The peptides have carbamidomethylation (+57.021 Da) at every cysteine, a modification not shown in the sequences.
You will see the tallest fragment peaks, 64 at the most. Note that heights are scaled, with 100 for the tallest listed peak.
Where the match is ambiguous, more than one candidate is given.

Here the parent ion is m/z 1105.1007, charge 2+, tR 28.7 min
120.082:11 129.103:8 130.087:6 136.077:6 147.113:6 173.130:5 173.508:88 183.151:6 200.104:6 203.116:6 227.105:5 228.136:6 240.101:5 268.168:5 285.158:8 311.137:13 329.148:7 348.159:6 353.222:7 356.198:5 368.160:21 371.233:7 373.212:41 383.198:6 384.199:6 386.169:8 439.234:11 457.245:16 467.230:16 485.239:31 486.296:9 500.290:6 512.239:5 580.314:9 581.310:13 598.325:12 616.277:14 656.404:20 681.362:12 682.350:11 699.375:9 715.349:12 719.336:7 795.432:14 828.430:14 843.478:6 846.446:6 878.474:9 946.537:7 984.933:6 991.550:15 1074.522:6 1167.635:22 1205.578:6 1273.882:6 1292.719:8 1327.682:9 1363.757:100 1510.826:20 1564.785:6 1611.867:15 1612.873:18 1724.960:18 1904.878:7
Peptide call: EAQGVITFPVPIDADGIIPEK 0.99
Mods: none
Chemical formula: C101H161N23O32
Calculated mass: 2208.1678 Da
Precursor error: +8.6 ppm
Bonds covered: 11 of 20
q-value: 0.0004
Source protein: Aromatic/aminoadipate aminotransferase 1 (ARO8, P53090)
Termini: one end was not made by the enzyme
Order taken from the database: E1-Q3, P9-V10, P11-D15, G16-I17, P19-E20
Marked peaks: 120.082 is imm. F | 129.103 is y1-H2O | 130.087 is y1-NH3 | 147.113 is y1 | 200.104 is int. AQ | 227.105 is int. PE | 285.158 is int. QGV | 311.137 is b3-H2O | 329.148 is b3 | 356.198 is int. AQGV | 368.160 is b4-H2O | 371.233 is int. GVIT | 373.212 is y3 | 386.169 is b4 | 457.245 is a5 | 467.230 is b5-H2O | 485.239 is b5 | 486.296 is y4 | 512.239 is int. PIDAD | 580.314 is b6-H2O | 598.325 is b6 | 656.404 is y6 | 681.362 is b7-H2O | 682.350 is b7-NH3 | 699.375 is b7 | 828.430 is b8-H2O | 846.446 is b8 | 1167.635 is y11 | 1363.757 is y13 | 1510.826 is y14 | 1611.867 is y15 | 1612.873 is y15 isotope | 1724.960 is y16

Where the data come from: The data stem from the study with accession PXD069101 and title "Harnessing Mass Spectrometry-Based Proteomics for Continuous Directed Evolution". Material from Saccharomyces cerevisiae was analysed. Yeast OrthoRep populations carrying the Arabidopsis methionine synthases AtMS1 or AtMS2 were continuously evolved under rising selenomethionine in methionine-free medium. Label-free untargeted proteomics compared evolved with unevolved (starter) populations of each enzyme to assess target enzyme abundance and host methionine metabolic adaptation. Experimental condition: method: nano C18 LC, Orbitrap Fusion DDA, label-free. The proteins had been digested by trypsin. Method used for fragmentation: HCD.